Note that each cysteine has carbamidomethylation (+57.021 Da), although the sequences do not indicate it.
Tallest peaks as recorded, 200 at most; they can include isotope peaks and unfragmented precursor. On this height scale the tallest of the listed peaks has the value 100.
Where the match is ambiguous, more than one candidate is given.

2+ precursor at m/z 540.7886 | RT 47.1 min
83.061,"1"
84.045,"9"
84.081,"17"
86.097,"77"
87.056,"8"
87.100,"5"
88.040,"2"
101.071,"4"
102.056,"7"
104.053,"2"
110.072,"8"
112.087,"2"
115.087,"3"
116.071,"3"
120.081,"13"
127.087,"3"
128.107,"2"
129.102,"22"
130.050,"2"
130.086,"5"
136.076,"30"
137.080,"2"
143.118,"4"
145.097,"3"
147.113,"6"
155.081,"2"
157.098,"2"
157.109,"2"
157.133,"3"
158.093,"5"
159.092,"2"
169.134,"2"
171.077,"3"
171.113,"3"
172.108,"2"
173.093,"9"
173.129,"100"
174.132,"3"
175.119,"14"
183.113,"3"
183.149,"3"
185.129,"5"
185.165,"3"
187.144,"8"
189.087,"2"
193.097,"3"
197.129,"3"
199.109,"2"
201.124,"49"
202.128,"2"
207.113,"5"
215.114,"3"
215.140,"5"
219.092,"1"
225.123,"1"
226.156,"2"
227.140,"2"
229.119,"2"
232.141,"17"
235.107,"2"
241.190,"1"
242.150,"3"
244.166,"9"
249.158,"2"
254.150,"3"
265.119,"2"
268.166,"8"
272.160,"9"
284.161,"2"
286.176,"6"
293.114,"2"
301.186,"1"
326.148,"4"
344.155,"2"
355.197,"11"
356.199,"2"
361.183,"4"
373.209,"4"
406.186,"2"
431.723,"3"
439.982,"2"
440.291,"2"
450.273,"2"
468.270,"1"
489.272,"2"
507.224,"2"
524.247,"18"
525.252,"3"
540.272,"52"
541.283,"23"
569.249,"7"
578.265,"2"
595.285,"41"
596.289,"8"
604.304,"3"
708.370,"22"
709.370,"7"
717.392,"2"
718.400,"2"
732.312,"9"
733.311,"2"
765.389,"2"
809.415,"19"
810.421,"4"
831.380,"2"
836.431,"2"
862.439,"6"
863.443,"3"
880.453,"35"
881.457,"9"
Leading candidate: SLATLAYEGR (confidence 0.99)
Calculated mass: 1079.5611 Da | Precursor error: +1.4 ppm | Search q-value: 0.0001
What each peak is: y1 = 175.119, y2 = 232.141, y3 = 361.183, y4 = 524.247, y5 = 595.285, y6 = 708.370, y7 = 809.415, y8 = 880.453, b2 = 201.124, b3 = 272.160, b4 = 373.209, y1-H2O = 157.109, y1-NH3 = 158.093, y2-NH3 = 215.114, y3-NH3 = 344.155, y4-NH3 = 507.224, y8-H2O = 862.439, y8-H2O^2 = 431.723, b2-H2O = 183.113, b3-H2O = 254.150, b4-H2O = 355.197, a2 = 173.129, a3 = 244.166, int AT-CO = 145.097, int AT-H2O = 155.081, int LA-CO = 157.133, int AT = 173.093, int LA = 185.129, int TL-CO = 187.144, int TL-H2O = 197.129, int AY-CO = 207.113, int TL = 215.140, int AY = 235.107, int YE-CO = 265.119, int LAT-H2O = 268.166, int LAT = 286.176, int YE = 293.114, imm E-H2O = 84.045, imm L/I = 86.097, imm E = 102.056, imm R-NH3 = 112.087, imm Y = 136.076, imm L/I M+1 = 87.100, imm Y M+1 = 137.080, a2 M+1 = 174.132, b2 M+1 = 202.128, b4-H2O M+1 = 356.199, y4 M+1 = 525.252, y5 M+1 = 596.289, y6 M+1 = 709.370, y7 M+1 = 810.421, y8-H2O M+1 = 863.443, y8 M+1 = 881.457

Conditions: The protease here was trypsin. Fragmentation was carried out by HCD, with Q Exactive as the instrument.